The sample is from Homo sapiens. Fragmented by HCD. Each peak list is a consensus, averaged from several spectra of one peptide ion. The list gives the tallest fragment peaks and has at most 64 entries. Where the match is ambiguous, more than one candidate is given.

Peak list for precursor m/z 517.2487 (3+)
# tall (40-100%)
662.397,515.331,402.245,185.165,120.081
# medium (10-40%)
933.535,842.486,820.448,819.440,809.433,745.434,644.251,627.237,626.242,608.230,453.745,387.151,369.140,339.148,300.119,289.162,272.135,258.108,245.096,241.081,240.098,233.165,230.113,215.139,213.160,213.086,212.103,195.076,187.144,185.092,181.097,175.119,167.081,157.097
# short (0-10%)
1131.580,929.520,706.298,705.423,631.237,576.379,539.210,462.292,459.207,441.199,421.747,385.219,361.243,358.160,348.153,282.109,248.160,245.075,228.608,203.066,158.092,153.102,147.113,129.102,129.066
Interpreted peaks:
m/z 662.397: y5
m/z 402.245: y3
m/z 120.081: F immonium
m/z 515.331: y4
m/z 175.119: y1
m/z 626.242: b6-H2O
m/z 387.151: PSDS internal
m/z 745.434: y6-CH4SO
m/z 644.251: b6
m/z 240.098: b2-H2O
m/z 272.135: y2-NH3
m/z 230.113: a2
m/z 842.486: y7-CH4SO
m/z 300.119: PSD internal
m/z 289.162: y2
m/z 245.096: PM(+15.99) internal
m/z 258.108: b2
m/z 167.081: PS-H2O internal
m/z 627.237: b6-H2O isotope
m/z 241.081: b2-NH3
m/z 809.433: y6
m/z 185.092: PS internal
m/z 453.745: y7²⁺
m/z 157.097: PS-CO internal
m/z 539.210: b5-H2O
m/z 631.237: PSDSPM(+15.99) internal
m/z 282.109: PSD-H2O internal
m/z 929.520: y8-CH4SO
m/z 203.066: SD internal
m/z 1131.580: y10-CH4SO
m/z 158.092: y1-NH3
m/z 421.747: y7-CH4SO²⁺
m/z 385.219: y3-NH3
Hits: {"QEPSDSPM(+15.99)FIINR": "99%"}
Mods: oxidation on M8; Calculated mass: 1548.7242 Da; Species: Homo sapiens